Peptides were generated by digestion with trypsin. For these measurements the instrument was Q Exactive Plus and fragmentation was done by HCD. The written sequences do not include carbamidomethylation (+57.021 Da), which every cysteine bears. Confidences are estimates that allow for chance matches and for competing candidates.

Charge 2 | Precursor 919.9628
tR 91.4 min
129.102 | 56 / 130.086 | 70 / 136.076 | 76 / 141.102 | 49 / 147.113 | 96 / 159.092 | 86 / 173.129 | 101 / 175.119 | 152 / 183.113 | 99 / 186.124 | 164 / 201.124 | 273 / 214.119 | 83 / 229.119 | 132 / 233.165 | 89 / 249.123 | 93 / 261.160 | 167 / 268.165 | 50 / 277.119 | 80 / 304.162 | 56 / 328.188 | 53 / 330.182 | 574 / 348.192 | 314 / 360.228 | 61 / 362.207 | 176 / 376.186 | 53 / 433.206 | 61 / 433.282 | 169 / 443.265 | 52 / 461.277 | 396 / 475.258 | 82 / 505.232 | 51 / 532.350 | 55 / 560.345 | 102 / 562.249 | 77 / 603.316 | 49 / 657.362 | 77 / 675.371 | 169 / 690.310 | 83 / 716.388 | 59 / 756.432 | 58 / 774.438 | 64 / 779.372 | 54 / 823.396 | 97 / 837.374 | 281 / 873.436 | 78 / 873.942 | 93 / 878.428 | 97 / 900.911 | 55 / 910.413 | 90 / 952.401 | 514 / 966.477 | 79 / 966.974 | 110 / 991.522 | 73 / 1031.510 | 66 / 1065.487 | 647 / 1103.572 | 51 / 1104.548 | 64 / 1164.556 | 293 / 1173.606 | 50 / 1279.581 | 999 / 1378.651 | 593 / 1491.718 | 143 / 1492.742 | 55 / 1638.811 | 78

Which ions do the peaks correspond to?
y1 +R 175.119, y2 +E 304.162, y3 +E 433.206, y4 +E 562.249, y5 +Q 690.310, y6 +F 837.374, y7 +D 952.401, y8 +I 1065.487, y9 +V 1164.556, y10 +D 1279.581, y11 +V 1378.651, y13 +FL 1638.811, b2 +VT 201.124, b3 +F 348.192, b4 +L 461.277, b5 +V 560.345, b6 +D 675.371, b7 +V 774.438, b2-H2O 183.113, b3-H2O 330.182, b4-H2O 443.265, b6-H2O 657.362, b7-H2O 756.432, a2 173.129, a4 433.282, a5 532.350, ID internal 229.119, FL-CO internal 233.165, TF internal 249.123, FL internal 261.160, LVD internal 328.188, FLV internal 360.228, TFL internal 362.207, IDF internal 376.186, FLVD internal 475.258

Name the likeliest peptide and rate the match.
* VTFLVDVIDFQEEER, probability 0.99

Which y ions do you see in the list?
y1, y2, y3, y4, y5, y6, y7, y8, y9, y10, y11 and y13.

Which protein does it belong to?
Acetyl-CoA carboxylase (WBGene00095227, A0A2A6CU41, Pristionchus pacificus), residues 1255 to 1269.

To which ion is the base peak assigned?
The ion at m/z 1279.581 is y10, corresponding to the last 10 residues (DVIDFQEEER), charge 1+.

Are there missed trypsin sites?
It has none.